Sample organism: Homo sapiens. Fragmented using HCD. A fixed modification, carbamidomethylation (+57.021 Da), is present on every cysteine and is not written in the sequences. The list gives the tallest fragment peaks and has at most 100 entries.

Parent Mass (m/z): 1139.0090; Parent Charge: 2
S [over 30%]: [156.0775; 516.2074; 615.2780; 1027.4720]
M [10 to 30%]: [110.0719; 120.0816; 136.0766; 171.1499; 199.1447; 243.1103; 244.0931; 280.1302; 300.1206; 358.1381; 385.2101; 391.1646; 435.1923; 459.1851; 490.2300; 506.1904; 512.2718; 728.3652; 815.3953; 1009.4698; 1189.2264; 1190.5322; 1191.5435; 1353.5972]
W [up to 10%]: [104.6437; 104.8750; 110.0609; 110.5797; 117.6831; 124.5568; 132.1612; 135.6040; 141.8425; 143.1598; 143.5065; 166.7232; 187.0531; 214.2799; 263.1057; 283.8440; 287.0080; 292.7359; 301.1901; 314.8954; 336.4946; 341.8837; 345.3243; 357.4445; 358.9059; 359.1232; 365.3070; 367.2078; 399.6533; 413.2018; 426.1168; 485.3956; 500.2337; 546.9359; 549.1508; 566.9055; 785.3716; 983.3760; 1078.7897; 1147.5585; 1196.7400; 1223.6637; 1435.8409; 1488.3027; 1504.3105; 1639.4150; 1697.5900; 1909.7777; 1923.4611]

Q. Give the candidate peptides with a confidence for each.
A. VVFDQDGYYYPDSLVGTDSH
Confidence in the match: confident

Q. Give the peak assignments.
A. y_5 (516.2074); y_10 (1027.4720); y_6 (615.2780); y_1 (156.0775); a_2 (171.1499); y_8 (815.3953); b_2 (199.1447); immonium Y (136.0766); y_11 13C (1191.5435); immonium F (120.0816); y_2 (243.1103); y_11 (1190.5322); internal FDQ (391.1646); internal FDQD (506.1904); y_4 (459.1851); y_12 (1353.5972); y_3 (358.1381); y_7 (728.3652); internal PDS (300.1206); y_10-H2O (1009.4698); internal PDSLV (512.2718); internal DQ (244.0931); internal VFDQ (490.2300); immonium H (110.0719); internal DQD (359.1232); internal FD (263.1057); internal PDSL (413.2018)

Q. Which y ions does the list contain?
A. y1, y2, y3, y4, y5, y6, y7, y8, y10, y11 and y12.